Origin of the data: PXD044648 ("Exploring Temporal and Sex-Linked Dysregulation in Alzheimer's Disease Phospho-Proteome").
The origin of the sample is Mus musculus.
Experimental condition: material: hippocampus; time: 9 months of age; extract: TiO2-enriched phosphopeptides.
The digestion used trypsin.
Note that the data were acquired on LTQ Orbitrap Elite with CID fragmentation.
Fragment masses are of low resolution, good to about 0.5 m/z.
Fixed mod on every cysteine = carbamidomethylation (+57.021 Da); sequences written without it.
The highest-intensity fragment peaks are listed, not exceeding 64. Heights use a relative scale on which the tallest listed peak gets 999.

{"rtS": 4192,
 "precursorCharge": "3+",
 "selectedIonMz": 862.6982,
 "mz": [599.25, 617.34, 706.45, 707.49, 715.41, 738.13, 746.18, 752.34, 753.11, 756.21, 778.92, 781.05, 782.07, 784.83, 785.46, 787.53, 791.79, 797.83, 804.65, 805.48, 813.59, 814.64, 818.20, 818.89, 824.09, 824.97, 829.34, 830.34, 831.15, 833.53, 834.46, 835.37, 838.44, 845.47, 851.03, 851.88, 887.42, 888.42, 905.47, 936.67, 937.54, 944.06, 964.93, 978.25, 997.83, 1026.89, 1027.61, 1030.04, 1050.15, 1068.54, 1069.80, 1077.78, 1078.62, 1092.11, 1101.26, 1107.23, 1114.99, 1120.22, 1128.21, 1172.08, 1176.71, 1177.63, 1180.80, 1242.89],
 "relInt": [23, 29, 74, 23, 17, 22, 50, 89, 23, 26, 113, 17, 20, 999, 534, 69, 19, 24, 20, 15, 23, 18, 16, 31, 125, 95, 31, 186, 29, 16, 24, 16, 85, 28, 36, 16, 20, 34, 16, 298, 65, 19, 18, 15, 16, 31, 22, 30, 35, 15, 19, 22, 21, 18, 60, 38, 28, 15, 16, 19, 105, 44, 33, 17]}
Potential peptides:
1. YAPTTT[Phospho]PS[Phospho]PEDGFEVQPLHPDK, probability 65%
2. YAPT[Phospho]TTPS[Phospho]PEDGFEVQPLHPDK, probability 20%
3. YAPTT[Phospho]TPS[Phospho]PEDGFEVQPLHPDK, probability 10%
Taxon: Mus musculus
Peaks accounted for under the best match: 784.83: y20^3+ | 936.67: y16^2+ | 830.34: p-98^3+ | 1176.71: y20^2+ | 752.34: y19^3+ or y20-98^3+ | 706.45: y6 | 1026.89: y17^2+ | 617.34: b6-98 | 834.46: y7 | 707.49: y6 M+1 | 804.65: y14^2+ | 835.37: y7 M+1